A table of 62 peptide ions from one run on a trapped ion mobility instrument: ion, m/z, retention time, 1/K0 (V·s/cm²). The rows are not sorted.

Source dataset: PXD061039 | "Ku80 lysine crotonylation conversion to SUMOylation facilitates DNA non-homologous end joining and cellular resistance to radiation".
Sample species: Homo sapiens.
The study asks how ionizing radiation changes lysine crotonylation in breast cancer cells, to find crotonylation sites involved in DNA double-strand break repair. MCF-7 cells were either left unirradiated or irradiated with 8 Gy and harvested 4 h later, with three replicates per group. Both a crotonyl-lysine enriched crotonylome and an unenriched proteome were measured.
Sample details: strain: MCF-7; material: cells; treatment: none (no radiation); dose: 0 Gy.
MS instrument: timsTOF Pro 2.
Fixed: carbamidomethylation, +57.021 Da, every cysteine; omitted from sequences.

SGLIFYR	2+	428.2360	31.8	0.777
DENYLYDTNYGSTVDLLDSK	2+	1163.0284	65.8	1.266
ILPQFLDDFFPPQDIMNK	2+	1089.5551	84.7	1.247
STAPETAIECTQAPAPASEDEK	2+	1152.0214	24.0	1.233
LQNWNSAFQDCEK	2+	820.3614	29.9	1.055
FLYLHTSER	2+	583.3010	18.5	0.932
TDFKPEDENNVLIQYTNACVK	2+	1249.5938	47.4	1.298
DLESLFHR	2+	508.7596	37.9	0.862
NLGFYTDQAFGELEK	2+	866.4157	59.8	1.101
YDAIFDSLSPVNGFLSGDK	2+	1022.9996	79.9	1.188
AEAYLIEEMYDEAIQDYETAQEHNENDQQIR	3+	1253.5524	82.0	1.113
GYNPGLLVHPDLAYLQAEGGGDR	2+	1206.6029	59.1	1.300
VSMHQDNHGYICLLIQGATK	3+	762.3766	44.2	0.936
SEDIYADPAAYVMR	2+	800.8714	53.3	1.042
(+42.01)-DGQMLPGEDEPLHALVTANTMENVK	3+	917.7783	68.6	1.129
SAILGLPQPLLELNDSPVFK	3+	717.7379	83.7	0.918
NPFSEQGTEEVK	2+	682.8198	14.5	0.971
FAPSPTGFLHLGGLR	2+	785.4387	57.6	1.056
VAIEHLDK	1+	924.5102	7.4	1.112
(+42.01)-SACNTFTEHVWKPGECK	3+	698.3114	31.5	0.934
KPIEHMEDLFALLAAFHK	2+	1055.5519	72.9	1.275
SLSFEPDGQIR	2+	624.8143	31.9	0.924
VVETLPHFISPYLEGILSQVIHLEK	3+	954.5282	87.7	1.177
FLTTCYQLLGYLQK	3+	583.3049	70.1	0.866
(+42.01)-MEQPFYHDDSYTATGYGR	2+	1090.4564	45.0	1.217
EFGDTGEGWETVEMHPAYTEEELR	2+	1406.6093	54.4	1.350
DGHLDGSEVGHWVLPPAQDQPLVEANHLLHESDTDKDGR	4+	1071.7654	60.6	1.045
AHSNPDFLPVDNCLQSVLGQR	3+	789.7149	63.3	0.927
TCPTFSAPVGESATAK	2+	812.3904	24.0	1.058
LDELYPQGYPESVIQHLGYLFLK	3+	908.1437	86.0	1.014
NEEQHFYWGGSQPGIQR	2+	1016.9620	28.5	1.172
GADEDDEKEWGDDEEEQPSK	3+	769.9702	11.5	0.891
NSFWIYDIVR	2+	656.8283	71.7	0.957
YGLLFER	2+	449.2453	37.6	0.812
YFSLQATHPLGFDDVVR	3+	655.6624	57.0	0.898
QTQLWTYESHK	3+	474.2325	15.8	0.770
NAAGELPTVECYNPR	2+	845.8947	31.3	1.061
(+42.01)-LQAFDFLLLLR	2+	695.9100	50.4	1.073
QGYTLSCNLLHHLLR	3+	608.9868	48.6	0.861
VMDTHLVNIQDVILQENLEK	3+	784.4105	66.5	0.957
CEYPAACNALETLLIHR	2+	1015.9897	62.2	1.203
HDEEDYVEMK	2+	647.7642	11.1	0.944
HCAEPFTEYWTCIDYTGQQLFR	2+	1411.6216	77.5	1.351
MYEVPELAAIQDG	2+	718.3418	67.3	0.987
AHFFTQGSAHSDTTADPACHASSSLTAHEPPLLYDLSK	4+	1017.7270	46.6	1.125
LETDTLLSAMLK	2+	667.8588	69.1	0.989
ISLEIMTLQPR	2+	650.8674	58.4	0.946
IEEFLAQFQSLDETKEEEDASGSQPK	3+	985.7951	57.8	1.065
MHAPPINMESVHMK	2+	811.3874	23.9	1.066
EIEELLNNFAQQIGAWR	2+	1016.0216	84.7	1.186
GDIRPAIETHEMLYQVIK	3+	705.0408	46.1	0.996
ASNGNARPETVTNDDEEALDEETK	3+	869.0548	18.0	0.956
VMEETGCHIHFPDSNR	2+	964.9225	18.6	1.144
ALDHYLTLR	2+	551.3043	27.2	0.902
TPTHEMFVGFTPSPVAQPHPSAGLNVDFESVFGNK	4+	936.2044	74.3	0.980
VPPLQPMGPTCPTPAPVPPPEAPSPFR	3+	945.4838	63.7	0.995
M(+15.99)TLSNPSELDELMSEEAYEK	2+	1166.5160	59.2	1.264
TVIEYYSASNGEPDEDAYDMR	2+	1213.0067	42.5	1.249
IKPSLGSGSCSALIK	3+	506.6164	21.6	0.774
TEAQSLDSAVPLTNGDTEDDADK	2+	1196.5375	36.2	1.248
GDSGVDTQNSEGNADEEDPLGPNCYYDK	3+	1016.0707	35.0	1.027
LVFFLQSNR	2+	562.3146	49.8	0.912